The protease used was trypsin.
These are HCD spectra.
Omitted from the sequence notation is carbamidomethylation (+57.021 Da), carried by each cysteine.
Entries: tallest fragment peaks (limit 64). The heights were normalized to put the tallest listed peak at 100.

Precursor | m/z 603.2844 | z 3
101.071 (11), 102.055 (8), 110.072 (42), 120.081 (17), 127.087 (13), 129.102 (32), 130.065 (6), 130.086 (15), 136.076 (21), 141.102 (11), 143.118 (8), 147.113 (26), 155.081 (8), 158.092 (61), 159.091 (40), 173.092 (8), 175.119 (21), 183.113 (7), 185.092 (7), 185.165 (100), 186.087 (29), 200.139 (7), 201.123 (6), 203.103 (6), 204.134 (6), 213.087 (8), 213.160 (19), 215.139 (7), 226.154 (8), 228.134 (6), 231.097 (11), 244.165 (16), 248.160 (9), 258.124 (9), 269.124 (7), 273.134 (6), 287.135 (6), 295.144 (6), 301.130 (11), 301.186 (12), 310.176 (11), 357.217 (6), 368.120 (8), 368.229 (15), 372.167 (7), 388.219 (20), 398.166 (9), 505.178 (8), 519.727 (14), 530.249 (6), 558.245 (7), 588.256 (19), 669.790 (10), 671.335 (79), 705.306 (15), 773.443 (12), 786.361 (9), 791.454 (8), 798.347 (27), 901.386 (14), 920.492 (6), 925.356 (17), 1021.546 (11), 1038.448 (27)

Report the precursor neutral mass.
In daltons, 1806.831, from (m/z − 1.00728) × 3.

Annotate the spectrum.
102.055: E immonium; 110.072: H immonium; 127.087: PG-28 internal; 129.102: y1-18; 130.086: y1-17; 136.076: Y immonium; 147.113: y1; 155.081: PG internal; 159.091: W immonium; 185.092: DP-28 internal; 185.165: a2; 213.087: DP internal; 213.160: b2; 226.154: y2-18; 244.165: y2; 258.124: WA internal; 273.134: YH-28 internal; 301.130: YH internal; 301.186: y3; 368.120: HDD internal; 372.167: AYH internal; 388.219: y4; 505.178: HHDD internal; 519.727: y10^2+; 558.245: WAYH internal; 588.256: y11^2+; 669.790: y12^2+; 671.335: y7; 705.306: y13^2+; 786.361: y8; 798.347: y14^2+; 901.386: y9; 1038.448: y10

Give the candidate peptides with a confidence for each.
VIWAYHHDDPGESGPK (0.99)